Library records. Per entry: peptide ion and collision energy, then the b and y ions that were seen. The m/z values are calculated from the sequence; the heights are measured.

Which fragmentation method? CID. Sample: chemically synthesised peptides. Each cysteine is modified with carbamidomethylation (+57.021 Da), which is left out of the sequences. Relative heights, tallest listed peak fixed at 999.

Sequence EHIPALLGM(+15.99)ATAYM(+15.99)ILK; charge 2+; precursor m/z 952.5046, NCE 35
267.109	30	b2
373.281	20	y3
380.193	450	b3
520.316	40	y4
537.272	10	y9²⁺
548.283	40	b5
575.800	30	b11²⁺
611.318	20	b12²⁺
661.367	120	b6
678.867	30	y12²⁺
683.380	50	y5
714.385	20	y13²⁺
754.417	70	y6
762.912	619	y14²⁺
766.368	50	b14²⁺
774.451	230	b7
819.454	320	y15²⁺
822.910	50	b15²⁺
831.472	50	b8
855.464	70	y7
879.452	120	b16²⁺
887.983	40	y16²⁺
926.502	110	y8
978.508	30	b9
1049.545	40	b10
1073.537	90	y9
1130.558	440	y10
1150.593	20	b11
1221.630	20	b12
1243.642	220	y11
1356.727	90	y12
1384.693	30	b13
1427.764	30	y13
1524.816	999	y14
1531.728	20	b14
1637.901	70	y15
1644.812	30	b15
1757.896	20	b16

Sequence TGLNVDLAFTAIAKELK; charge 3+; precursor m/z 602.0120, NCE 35
260.197	40	y2
272.160	40	b3
386.203	30	b4
437.274	10	y8²⁺
485.272	40	b5
510.808	30	y9²⁺
517.334	10	y4
546.327	50	y10²⁺
588.372	20	y5
660.382	579	y12²⁺
701.456	20	y6
709.916	340	y13²⁺
766.938	999	y14²⁺
772.493	50	y7
823.480	380	y15²⁺
851.991	180	y16²⁺
873.540	20	y8
1020.609	10	y9

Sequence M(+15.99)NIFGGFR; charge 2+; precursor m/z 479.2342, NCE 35
175.119	20	y1
262.086	200	b2
322.187	20	y2
348.695	80	y6²⁺
375.170	619	b3
379.209	60	y3
436.230	350	y4
522.238	80	b4
579.260	10	b5
583.299	999	y5
696.383	200	y6
783.349	10	b7
810.426	30	y7

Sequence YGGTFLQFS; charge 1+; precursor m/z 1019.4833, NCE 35
381.177	25	y3
494.261	63	y4
526.230	38	b5
639.314	190	b6
641.329	51	y5
742.377	25	y6
767.372	683	b7
799.398	51	y7
856.420	13	y8
914.441	999	b8